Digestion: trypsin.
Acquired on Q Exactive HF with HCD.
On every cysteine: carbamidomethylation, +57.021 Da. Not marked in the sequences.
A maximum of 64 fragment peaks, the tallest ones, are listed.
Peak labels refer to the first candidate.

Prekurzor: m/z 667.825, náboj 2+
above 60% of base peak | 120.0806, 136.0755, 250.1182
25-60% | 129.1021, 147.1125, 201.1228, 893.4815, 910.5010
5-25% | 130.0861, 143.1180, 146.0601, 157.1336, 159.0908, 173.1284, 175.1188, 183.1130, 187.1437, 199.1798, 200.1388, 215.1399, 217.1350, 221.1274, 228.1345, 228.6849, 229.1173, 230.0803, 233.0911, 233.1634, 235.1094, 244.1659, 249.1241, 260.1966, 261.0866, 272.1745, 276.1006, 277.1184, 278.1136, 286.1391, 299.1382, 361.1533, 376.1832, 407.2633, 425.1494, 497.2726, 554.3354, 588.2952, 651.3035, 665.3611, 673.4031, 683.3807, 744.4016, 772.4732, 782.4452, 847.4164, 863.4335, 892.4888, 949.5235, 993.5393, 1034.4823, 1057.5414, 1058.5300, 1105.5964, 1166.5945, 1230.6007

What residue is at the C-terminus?
K, lysine.

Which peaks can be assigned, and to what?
{"147.1125": "y1 +K", "260.1966": "y2 +L", "407.2633": "y3 +F", "554.3354": "y4 +F", "683.3807": "y5 +E", "782.4452": "y6 +V", "910.5010": "y7 +Q", "1057.5414": "y8 +M[Oxidation]", "278.1136": "b2 +NY", "425.1494": "b3 +M[Oxidation]", "129.1021": "y1-H2O", "130.0861": "y1-NH3", "665.3611": "y5-H2O", "892.4888": "y7-H2O", "893.4815": "y7-NH3", "993.5393": "y8-CH4SO", "261.0866": "b2-NH3", "361.1533": "b3-CH4SO", "250.1182": "a2", "200.1388": "int(QV-CO)", "201.1228": "int(VE-CO)", "228.1345": "int(QV)", "229.1173": "int(VE)", "249.1241": "int(EF-CO)", "276.1006": "int(M[Oxidation]Q)", "277.1184": "int(EF)", "120.0806": "immonium F", "136.0755": "immonium Y"}

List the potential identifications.
NYM[Oxidation]QVEFFLK, 0.99

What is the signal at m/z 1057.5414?
The ion observed at m/z 1057.5414 is y8. It represents the last 8 residues (MQVEFFLK), charge 1+.

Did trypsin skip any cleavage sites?
No.

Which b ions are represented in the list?
b2 and b3.